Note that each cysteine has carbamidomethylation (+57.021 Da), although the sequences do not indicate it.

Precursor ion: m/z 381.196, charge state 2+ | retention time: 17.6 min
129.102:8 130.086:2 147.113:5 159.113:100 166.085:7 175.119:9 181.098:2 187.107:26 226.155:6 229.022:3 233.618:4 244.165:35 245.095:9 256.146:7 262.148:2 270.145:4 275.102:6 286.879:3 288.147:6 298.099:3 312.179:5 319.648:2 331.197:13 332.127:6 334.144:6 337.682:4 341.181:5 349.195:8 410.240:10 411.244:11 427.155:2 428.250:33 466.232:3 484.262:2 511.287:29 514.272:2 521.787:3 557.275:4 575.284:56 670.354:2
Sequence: SVM[Oxidation]PSPK
Match confidence: 0.99
Matched intensity: 83% | Bonds covered: 6 of 6 | Residues whose order the peaks leave open: none
What each peak is:
159.113  a2
575.284  y5
244.165  y2
428.250  y4
511.287  y5-CH4SO
187.107  b2
331.197  y3
410.240  y4-H2O
245.095  int M[Oxidation]P
349.195  parent-CH4SO^2
129.102  y1-H2O
256.146  y5-CH4SO^2
226.155  y2-H2O
288.147  y5^2
334.144  b3
332.127  int M[Oxidation]PS
147.113  y1
270.145  b3-CH4SO
557.275  y5-H2O
337.682  y6^2
130.086  y1-NH3

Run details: Sample species: Homo sapiens. Recorded for this sample: material: frontal cortex; clinical group: Alzheimer's disease. Digestion was done with trypsin. Instrument: Orbitrap Eclipse (fragmentation by HCD).